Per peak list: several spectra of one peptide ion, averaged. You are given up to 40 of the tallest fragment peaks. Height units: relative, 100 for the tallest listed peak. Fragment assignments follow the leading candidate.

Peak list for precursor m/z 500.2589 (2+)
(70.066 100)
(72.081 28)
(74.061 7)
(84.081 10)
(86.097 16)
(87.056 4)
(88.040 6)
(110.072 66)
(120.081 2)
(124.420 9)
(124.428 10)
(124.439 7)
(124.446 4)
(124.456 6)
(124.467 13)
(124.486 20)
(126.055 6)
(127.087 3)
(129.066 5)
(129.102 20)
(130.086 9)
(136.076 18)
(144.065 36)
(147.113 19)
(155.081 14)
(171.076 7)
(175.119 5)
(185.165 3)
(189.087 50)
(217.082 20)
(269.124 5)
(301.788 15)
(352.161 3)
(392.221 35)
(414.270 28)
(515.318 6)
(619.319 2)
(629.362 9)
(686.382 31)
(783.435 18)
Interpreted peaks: 147.113 y(1) | 414.270 y(4) | 515.318 y(5) | 629.362 y(6) | 686.382 y(7) | 783.435 y(8) | 392.221 y(8)++ | 217.082 b(2) | 129.102 y(1)-H2O | 130.086 y(1)-NH3 | 88.040 a(1) | 189.087 a(2) | 127.087 int(PG-CO) | 155.081 int(PG) | 269.124 int(PGN) | 70.066 imm. P | 74.061 imm. T | 84.081 imm. K-NH3 | 86.097 imm. L/I | 87.056 imm. N
First choice: DTPGNTPGLK
Confidence in the match: confident, 99%
PTMs: none; Chemical formula: C42H70N12O16; Order not shown by the fragments: D1-T2, P7-L9

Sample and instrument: Species of origin: Escherichia coli. Peptides were fragmented with HCD.